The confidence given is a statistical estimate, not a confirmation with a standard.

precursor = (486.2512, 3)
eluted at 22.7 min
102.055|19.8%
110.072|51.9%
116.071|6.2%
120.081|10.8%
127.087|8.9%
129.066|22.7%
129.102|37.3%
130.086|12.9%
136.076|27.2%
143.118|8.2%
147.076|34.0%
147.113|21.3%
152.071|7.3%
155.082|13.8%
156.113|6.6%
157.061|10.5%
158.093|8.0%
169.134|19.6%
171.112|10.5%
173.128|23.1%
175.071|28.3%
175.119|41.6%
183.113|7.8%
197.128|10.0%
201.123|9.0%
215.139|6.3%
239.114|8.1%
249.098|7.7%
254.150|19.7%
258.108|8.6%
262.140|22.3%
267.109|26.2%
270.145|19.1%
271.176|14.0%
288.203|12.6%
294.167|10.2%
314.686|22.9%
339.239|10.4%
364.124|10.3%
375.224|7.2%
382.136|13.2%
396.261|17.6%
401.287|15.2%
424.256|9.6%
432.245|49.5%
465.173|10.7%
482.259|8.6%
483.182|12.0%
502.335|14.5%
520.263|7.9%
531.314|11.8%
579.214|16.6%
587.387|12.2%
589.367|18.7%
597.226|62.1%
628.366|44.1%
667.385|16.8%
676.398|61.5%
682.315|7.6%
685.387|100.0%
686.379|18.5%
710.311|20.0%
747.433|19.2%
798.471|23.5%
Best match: HEDTNLASSTLLR (confidence 0.65); alternatively HEDTNLASSTIIR (confidence 0.30)
Annotated peaks for the leading candidate:
597.226: b5
676.398: y6
110.072: imm H
175.119: y1
267.109: b2
710.311: b6
102.055: imm E
747.433: y7
589.367: y5
579.214: b5-H2O
401.287: y3
502.335: y4
271.176: y2-NH3
382.136: b3
288.203: y2
483.182: b4
465.173: b4-H2O
364.124: b3-H2O
239.114: a2
158.093: y1-NH3
249.098: b2-H2O
682.315: a6

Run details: organism=Homo sapiens. Enzymatic digestion was performed using trypsin. The fragments were produced by HCD.